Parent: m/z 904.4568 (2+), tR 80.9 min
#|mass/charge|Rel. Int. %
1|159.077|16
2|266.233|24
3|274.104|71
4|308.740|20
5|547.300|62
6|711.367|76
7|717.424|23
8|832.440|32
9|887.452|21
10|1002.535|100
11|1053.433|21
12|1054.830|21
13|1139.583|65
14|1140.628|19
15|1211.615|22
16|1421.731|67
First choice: SADLPNAHGLAVDWVSR (confidence 90%)
Chemical formula: C79H122N24O25
Precursor mass error: -1.2 ppm
Intensity explained: 59%
Bond coverage: 5 of 16
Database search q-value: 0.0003
Protein match: Prolow-density lipoprotein receptor-related protein 1 (LRP1, Q07954)
Position in protein: 1654-1670
Species: Homo sapiens
Peptide ends: one end was not made by the enzyme
Peaks accounted for:
y4 547.300
y9 1002.535
y13 1421.731
y13²⁺ 711.367
b2 159.077
b3 274.104

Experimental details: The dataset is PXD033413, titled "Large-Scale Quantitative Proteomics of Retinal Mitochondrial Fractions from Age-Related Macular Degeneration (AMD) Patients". organism=Homo sapiens. Sample details: material: retinal pigment epithelium, organelle-enriched fraction; clinical group: early AMD (Minnesota Grading System stage 2). Protein digestion was performed with trypsin. Measured on Orbitrap Fusion Lumos.